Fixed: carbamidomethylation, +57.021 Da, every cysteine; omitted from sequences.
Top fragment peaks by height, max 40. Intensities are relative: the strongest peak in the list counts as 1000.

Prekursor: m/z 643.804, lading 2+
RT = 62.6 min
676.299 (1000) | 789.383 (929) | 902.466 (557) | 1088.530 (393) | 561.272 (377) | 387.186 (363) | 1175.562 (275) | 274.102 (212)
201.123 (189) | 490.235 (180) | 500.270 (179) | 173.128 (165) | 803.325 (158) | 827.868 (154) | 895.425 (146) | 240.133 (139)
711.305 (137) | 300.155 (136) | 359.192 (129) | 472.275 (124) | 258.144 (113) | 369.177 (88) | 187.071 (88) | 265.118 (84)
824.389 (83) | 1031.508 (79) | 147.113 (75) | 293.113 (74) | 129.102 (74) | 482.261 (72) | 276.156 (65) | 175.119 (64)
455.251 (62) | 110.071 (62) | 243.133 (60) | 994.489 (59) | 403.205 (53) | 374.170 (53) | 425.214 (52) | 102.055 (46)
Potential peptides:
1. EYVAINGDYRS: 90%
Share of listed intensity explained: 10%
Peak annotations: a1 (102.055), a2 (265.118), b2 (293.113), b3-H2O (374.170), y3 (425.214), y6 (711.305), y7 (824.389), y8 (895.425), y9 (994.489)

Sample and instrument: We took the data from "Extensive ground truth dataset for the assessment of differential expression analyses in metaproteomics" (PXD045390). Protein cleavage by trypsin. The instrument in this experiment was Orbitrap Exploris 480; ions were fragmented by HCD.